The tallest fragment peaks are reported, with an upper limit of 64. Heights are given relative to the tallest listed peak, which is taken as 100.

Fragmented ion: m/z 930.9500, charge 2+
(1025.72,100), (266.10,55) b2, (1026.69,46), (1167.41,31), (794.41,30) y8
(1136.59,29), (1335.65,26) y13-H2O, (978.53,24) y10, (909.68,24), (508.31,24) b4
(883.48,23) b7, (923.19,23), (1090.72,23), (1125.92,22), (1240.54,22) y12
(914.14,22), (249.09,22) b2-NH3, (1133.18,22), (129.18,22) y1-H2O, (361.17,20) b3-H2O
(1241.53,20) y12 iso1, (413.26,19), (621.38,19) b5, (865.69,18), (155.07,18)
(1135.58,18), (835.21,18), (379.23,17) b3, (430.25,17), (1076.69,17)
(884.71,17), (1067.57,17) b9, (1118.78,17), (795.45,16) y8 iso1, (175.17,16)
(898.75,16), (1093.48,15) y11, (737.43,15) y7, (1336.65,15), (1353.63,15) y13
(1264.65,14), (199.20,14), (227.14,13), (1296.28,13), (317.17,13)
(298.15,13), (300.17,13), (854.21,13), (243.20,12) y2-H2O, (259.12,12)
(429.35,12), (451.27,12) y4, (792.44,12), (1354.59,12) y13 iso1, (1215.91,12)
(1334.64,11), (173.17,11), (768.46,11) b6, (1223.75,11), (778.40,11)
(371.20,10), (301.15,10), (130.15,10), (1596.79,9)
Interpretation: HQLEIFDALGSQACSNK
Posterior probability: 99%
Modified residues: none
Elemental formula: C79H125N23O27S
Bond coverage: 9 of 16
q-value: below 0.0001
From protein: Microtubule-actin cross-linking factor 1, isoforms 1/2/3/4 (Macf1, Q9QXZ0)
Location: 4995-5011
Order not fixed by the main ion series: H1-Q2, A8-L9, S11-A13, C14-K17

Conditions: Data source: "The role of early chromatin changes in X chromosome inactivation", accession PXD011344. The origin of the sample is Mus musculus. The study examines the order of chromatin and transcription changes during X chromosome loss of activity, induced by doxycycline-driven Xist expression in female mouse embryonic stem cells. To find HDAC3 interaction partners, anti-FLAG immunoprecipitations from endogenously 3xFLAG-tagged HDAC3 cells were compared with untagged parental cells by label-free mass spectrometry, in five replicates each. Sample conditions: strain: TX1072 female embryonic stem cell line or derived clone; material: embryonic stem cell nuclear extract; extract: anti-FLAG immunoprecipitation, on-bead digest. Proteins were cut into peptides with trypsin. Fragment spectra were generated by HCD and measured on Orbitrap Fusion. Fragment m/z values are accurate only to about 0.5.